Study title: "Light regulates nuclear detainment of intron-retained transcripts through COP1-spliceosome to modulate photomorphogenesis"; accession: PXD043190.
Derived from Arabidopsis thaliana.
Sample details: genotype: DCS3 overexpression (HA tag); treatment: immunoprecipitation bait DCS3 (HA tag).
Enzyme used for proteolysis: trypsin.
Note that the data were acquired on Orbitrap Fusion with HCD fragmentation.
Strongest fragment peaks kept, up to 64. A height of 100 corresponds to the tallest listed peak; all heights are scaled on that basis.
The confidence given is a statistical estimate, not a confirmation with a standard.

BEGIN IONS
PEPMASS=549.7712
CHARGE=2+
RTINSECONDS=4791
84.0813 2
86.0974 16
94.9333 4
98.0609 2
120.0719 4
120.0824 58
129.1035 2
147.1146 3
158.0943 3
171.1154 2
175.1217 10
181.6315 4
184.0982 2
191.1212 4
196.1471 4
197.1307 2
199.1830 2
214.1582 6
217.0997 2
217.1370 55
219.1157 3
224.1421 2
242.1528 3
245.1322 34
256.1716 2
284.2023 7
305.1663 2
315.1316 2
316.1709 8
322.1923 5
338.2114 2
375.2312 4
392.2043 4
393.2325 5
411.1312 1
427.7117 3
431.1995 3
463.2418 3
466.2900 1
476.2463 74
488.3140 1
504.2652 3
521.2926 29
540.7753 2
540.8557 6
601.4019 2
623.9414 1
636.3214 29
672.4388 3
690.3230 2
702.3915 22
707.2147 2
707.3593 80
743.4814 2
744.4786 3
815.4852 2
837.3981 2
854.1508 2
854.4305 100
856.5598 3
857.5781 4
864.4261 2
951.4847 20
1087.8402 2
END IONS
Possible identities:
  FPFADQAFR | 0.99
Modified residues: none; Formula: C53H71N13O13; Theoretical neutral mass: 1097.5294 Da; Precursor mass error: -1.4 ppm; Explained intensity: 79%; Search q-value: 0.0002; Order taken from the database: none
Fragment assignments: 120.0824 -> imm(F), 158.0943 -> y1-NH3, 175.1217 -> y1, 191.1212 -> internal FA-CO, 217.1370 -> a2, 219.1157 -> internal FA, 245.1322 -> b2, 305.1663 -> y2-NH3, 316.1709 -> internal PFA, 322.1923 -> y2, 392.2043 -> b3, 393.2325 -> y3, 431.1995 -> internal PFAD, 463.2418 -> b4, 476.2463 -> y8++, 504.2652 -> y4-NH3, 521.2926 -> y4, 540.7753 -> p-H2O++, 636.3214 -> y5, 707.3593 -> y6, 837.3981 -> y7-NH3, 854.4305 -> y7, 951.4847 -> y8